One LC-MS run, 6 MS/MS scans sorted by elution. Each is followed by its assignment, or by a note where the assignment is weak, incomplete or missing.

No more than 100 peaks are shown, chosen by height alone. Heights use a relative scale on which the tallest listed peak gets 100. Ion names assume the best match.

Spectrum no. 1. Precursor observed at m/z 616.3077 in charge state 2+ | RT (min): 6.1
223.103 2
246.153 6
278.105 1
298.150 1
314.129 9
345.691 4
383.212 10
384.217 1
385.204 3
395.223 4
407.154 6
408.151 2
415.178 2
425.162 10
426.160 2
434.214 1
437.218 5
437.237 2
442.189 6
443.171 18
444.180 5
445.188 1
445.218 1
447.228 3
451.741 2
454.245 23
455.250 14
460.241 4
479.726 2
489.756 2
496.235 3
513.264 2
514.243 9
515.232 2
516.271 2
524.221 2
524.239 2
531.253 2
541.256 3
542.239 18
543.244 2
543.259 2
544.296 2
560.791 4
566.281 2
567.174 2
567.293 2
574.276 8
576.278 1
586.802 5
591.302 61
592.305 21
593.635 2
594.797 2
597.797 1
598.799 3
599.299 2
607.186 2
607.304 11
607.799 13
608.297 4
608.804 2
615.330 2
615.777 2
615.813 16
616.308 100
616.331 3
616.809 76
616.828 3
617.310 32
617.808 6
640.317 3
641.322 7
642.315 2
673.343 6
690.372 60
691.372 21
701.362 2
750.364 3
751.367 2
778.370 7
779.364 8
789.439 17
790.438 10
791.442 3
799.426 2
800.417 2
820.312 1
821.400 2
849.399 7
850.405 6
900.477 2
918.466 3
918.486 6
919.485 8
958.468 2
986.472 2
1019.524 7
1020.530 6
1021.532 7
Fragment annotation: none made
Potential peptides: unknown

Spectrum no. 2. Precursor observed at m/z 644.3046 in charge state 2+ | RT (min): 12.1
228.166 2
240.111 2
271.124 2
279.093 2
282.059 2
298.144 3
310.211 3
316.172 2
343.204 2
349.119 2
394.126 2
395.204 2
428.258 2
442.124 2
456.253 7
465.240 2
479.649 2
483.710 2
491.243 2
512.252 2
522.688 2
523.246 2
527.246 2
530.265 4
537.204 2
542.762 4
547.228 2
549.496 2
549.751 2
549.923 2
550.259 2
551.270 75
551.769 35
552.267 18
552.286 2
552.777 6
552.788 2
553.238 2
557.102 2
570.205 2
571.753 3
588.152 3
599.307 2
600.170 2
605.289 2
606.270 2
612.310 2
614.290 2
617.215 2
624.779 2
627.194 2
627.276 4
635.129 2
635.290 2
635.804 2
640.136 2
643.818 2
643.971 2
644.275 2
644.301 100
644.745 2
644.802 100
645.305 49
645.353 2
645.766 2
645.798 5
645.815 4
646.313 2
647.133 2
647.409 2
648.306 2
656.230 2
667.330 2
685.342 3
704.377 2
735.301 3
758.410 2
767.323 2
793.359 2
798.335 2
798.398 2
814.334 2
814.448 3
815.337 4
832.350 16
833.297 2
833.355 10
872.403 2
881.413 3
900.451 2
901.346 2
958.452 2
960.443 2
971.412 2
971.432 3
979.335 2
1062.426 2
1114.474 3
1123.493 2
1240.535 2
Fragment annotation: 428.258: a4, 456.253: b4, 542.762: y9-17^2, 551.270: y9^2, 551.769: y9^2 13C, 552.267: y9^2 13C2, 635.290: parent-18^2, 644.301: parent^2, 644.802: parent^2 13C, 645.305: parent^2 13C2, 735.301: y6, 814.334: y7-18, 815.337: y7-17, 832.350: y7, 833.355: y7 13C, 971.432: y8-17
Potential peptides:
1) ADIRPGMENER, 45%
2) another sequence or form, 55%

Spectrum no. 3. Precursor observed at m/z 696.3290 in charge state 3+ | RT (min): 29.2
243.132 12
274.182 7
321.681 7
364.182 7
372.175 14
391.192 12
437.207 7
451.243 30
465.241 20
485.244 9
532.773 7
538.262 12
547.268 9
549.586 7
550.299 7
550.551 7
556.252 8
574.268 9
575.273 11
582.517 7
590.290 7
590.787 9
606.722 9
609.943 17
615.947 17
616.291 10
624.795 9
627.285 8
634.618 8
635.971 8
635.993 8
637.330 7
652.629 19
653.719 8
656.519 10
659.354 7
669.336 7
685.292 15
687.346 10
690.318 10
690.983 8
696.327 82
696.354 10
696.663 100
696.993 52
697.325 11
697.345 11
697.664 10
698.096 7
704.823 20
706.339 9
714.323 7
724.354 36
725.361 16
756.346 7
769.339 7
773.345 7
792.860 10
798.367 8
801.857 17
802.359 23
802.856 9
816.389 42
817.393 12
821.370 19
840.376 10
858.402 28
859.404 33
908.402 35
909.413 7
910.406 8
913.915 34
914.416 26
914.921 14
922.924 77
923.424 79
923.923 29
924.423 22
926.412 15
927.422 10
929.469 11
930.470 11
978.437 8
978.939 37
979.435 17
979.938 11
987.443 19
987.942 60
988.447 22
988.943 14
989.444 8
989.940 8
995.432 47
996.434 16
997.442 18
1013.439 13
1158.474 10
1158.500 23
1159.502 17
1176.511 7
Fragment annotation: 243.132: b2, 274.182: y2, 364.182: int. IYS, 372.175: b3, 437.207: int. ELGH, 465.241: b8^2, 550.299: y4, 590.290: b10^2, 590.787: b10^2 13C, 624.795: b11-18^2, 627.285: y11-18^2, 637.330: y5, 690.318: parent-18^3, 696.327: parent^3, 696.663: parent^3 13C, 696.993: parent^3 13C2, 697.325: parent^3 13C3, 704.823: y12^2, 706.339: y6-18, 724.354: y6, 725.361: y6 13C, 769.339: b14^2, 773.345: y13^2, 792.860: y14-18^2, 798.367: b7-18, 801.857: y14^2, 802.359: y14^2 13C, 802.856: y14^2 13C2, 816.389: b7, 817.393: b7 13C, 821.370: y7, 858.402: y15^2, 908.402: y8, 909.413: y8 13C, 913.915: y16-18^2, 914.416: y16-18^2 13C, 914.921: y16-18^2 13C2, 922.924: y16^2, 923.424: y16^2 13C, 923.923: y16^2 13C2, 924.423: y16^2 13C3, 929.469: b8, 930.470: b8 13C, 978.437: y17-18^2, 978.939: y17-17^2, 979.435: y17-17^2 13C, 979.938: y17-17^2 13C2, 987.443: y17^2, 995.432: y9, 996.434: y9 13C, 997.442: y9 13C2, 1158.500: y10, 1159.502: y10 13C
Potential peptides:
1) LEELGHHIYSSD[-18.0106]SSFEVR, 55%
2) LEELGHHIYSS[-18.0106]DSSFEVR, 25%
3) LEELGHHIYS[-18.0106]SDSSFEVR, 10%

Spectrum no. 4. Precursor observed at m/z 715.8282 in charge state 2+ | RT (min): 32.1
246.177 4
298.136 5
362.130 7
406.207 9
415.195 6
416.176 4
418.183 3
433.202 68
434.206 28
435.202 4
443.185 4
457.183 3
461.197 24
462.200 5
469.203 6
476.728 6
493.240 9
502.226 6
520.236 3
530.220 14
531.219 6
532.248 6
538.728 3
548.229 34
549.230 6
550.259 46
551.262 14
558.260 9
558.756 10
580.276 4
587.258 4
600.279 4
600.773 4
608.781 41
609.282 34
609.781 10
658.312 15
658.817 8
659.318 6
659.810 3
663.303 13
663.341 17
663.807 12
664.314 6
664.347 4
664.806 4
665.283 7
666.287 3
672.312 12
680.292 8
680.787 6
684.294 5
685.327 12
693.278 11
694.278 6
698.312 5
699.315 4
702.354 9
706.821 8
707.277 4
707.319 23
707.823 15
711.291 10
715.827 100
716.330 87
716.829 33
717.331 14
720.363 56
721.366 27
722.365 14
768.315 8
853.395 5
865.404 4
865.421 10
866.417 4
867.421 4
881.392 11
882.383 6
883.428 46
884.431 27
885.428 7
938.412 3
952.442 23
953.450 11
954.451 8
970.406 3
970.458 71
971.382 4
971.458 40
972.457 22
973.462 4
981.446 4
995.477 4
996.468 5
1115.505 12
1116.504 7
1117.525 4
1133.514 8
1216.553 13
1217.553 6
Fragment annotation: 246.177: y2, 298.136: b3, 406.207: y3, 433.202: a4, 434.206: a4 13C, 443.185: b4-18, 461.197: b4, 462.200: b4 13C, 476.728: y9-18^2, 493.240: y4, 520.236: a5, 530.220: b5-18, 531.219: b5-18 13C, 532.248: y5-18, 548.229: b5, 549.230: b5 13C, 550.259: y5, 551.262: y5 13C, 558.260: y10-18^2, 558.756: y10-17^2, 608.781: y11^2, 609.282: y11^2 13C, 609.781: y11^2 13C2, 658.312: y12^2, 658.817: y12^2 13C, 659.318: y12^2 13C2, 663.341: y6, 664.347: y6 13C, 693.278: b6-18, 694.278: b6-18 13C, 702.354: y7-18, 706.821: parent-18^2, 707.319: parent-17^2, 707.823: parent-17^2 13C, 711.291: b6, 715.827: parent^2, 716.330: parent^2 13C, 716.829: parent^2 13C2, 717.331: parent^2 13C3, 720.363: y7, 721.366: y7 13C, 722.365: y7 13C2, 768.315: b7, 853.395: a8, 865.421: y8-18, 866.417: y8-18 13C, 881.392: b8, 883.428: y8, 884.431: y8 13C, 885.428: y8 13C2, 938.412: b9, 952.442: y9-18, 953.450: y9-18 13C, 954.451: y9-18 13C2, 970.458: y9, 971.458: y9 13C, 972.457: y9 13C2, 973.462: y9 13C3, 1115.505: y10-18, 1116.504: y10-18 13C, 1133.514: y10, 1216.553: y11, 1217.553: y11 13C
Potential peptides:
1) DVT[-18.0106]YSYGLGSC[+57.0215]VK, 85%
2) another sequence or form, 15%
Molecular formula: C63H95N15O21S

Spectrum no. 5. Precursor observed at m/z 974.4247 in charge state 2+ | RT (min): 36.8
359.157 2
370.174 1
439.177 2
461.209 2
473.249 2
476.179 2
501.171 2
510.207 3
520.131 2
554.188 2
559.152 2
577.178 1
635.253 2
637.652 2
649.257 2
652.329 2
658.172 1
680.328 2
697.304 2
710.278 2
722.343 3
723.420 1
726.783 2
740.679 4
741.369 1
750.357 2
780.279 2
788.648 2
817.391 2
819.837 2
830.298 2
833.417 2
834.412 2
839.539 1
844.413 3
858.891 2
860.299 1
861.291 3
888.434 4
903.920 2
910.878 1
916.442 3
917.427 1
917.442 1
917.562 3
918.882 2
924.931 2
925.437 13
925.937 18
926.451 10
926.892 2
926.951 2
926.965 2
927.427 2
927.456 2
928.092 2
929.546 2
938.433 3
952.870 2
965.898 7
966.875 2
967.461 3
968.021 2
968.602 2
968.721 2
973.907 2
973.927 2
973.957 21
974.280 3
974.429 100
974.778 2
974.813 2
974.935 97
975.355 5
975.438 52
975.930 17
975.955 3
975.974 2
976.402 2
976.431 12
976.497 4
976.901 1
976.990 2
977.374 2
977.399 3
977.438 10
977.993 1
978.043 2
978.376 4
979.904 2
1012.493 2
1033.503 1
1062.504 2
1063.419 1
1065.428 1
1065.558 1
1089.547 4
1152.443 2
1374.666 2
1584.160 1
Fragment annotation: 680.328: b6, 817.391: b7, 888.434: b8, 925.437: parent-98^2, 925.937: parent-98^2 13C, 974.429: parent^2, 974.935: parent^2 13C, 975.438: parent^2 13C2, 1033.503: y10-98
Potential peptides:
1) YALGFQHALSPSTS[+79.9663]TC[+57.0215]K, 25%
2) YALGFQHALSPS[+79.9663]TSTC[+57.0215]K, 20%
3) YALGFQHALSPSTST[+79.9663]C[+57.0215]K, 5%
4) YALGFQHALSPST[+79.9663]STC[+57.0215]K, 5%
5) another sequence or form, 45%

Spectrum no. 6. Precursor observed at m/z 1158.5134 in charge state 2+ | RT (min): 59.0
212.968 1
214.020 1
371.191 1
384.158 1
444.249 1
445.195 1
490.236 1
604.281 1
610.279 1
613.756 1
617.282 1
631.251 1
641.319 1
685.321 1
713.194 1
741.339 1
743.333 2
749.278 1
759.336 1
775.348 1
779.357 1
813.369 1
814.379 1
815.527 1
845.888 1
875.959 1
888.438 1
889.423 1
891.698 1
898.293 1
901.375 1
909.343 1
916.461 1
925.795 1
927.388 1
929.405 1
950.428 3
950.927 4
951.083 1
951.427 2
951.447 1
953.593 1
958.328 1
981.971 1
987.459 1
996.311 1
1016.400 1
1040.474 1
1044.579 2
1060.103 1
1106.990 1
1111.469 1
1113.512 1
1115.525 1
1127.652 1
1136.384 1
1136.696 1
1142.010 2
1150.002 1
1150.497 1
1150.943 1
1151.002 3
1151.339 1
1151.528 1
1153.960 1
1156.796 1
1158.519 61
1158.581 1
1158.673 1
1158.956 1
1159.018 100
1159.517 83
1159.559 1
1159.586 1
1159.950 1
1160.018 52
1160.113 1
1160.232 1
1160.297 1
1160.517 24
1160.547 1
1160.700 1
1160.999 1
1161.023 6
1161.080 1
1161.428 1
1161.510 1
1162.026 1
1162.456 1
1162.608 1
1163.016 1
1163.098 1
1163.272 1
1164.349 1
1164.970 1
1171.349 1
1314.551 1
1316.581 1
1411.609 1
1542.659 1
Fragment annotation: 490.236: y3, 604.281: y4, 610.279: b6-18, 741.339: y5, 775.348: b7, 888.438: b8, 927.388: y7, 950.428: y15^2, 950.927: y15^2 13C, 951.427: y15^2 13C2, 1040.474: y8, 1150.002: parent-17^2, 1158.519: parent^2, 1314.551: y10
Potential peptides:
1) SITDPNFINNC[+57.0215]LDAHNEWR, 70%
2) another sequence or form, 30%

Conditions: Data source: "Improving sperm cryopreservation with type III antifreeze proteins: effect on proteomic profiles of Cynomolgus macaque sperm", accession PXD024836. Sample details: organism: Macaca fascicularis; material: sperm. Protease used: trypsin. Tandem mass spectra were obtained on timsTOF Pro.